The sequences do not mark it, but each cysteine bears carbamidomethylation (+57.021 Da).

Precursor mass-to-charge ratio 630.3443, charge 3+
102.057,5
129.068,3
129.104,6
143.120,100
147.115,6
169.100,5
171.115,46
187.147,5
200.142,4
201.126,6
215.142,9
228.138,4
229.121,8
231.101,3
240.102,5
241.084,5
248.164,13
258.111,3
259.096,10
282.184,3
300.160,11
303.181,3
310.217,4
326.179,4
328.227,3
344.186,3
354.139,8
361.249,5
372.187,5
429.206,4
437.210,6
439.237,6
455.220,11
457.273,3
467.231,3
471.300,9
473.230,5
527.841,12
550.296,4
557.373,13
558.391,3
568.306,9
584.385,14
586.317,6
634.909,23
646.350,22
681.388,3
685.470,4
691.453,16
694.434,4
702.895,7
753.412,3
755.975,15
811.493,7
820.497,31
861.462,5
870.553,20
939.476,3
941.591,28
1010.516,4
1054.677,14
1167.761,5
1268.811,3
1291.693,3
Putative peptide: EQNIIPAIAADHLAEQR
Confidence: 0.90
Mods: none
Molecular formula: C81H133N25O27
Calculated monoisotopic mass: 1887.9803 Da
Error: +16.3 ppm
Share of listed intensity explained: 11%
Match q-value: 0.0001
Organism: Brochothrix thermosphacta
Measured neutral mass: 1888.011 Da
Residues the ladder does not order: E1-Q2, N3-I4, P6-I8, A10-D11, H12-E15, Q16-R17
Peak annotations: a1 at 102.057, b2-H2O at 240.102, b2-NH3 at 241.084, b2 at 258.111, y2 at 303.181, b4-H2O at 467.231, y12^2+ at 646.350, y13^2+ at 702.895, y6 at 753.412, y8 at 939.476, y9 at 1010.516, y12 at 1291.693

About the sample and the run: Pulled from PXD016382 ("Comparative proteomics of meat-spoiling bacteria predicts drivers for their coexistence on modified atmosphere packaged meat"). Experimental condition: material: bacterial cells; medium: meat simulation medium; time: exponential growth phase. The digestion used trypsin. MS instrument: Q Exactive HF-X | fragmentation: HCD.